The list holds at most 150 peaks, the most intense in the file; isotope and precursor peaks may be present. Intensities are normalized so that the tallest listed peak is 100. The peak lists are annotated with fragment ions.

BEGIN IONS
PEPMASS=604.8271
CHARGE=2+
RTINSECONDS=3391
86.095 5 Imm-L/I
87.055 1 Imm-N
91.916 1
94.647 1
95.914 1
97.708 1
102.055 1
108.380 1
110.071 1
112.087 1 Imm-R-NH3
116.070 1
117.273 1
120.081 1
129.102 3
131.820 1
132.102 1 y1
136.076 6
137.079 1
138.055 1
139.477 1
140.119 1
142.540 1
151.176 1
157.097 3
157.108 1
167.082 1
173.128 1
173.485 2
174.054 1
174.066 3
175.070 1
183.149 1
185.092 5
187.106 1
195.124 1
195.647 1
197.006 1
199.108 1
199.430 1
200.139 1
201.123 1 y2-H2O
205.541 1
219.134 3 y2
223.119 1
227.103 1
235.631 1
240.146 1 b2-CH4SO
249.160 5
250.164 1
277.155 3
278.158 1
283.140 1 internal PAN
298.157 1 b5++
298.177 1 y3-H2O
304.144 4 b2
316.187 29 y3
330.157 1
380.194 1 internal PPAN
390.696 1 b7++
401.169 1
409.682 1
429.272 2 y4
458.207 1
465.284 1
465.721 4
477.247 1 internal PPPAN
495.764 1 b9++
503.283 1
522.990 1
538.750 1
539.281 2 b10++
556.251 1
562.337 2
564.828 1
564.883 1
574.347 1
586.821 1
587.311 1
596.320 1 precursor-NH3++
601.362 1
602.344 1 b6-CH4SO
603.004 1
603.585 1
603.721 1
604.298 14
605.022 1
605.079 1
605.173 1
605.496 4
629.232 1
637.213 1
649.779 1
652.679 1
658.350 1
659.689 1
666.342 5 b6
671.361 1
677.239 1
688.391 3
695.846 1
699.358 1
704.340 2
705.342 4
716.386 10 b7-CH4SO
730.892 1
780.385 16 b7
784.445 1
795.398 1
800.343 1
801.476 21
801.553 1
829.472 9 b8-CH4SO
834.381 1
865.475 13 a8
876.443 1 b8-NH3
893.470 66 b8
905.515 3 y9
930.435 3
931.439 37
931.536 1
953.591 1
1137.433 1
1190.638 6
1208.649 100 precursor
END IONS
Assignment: RM[Oxidation]PPPANLPSL
Est. probability: 99%
Molecular formula: C53H89N15O15S
Precursor error: +1.1 ppm
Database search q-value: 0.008
Neutral mass: 1207.640 Da

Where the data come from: Species of origin: Homo sapiens. Recorded for this sample: run type: fraction series; strain: SK-N-MC expressing HLA-A*02:01; material: cells; health: Ewing sarcoma; treatment: untreated; extract: HLA class I peptides (bb7.2 immunoprecipitation); fraction: 2. No protease step here; the peptides were measured undigested. Analysis was carried out on Orbitrap Fusion.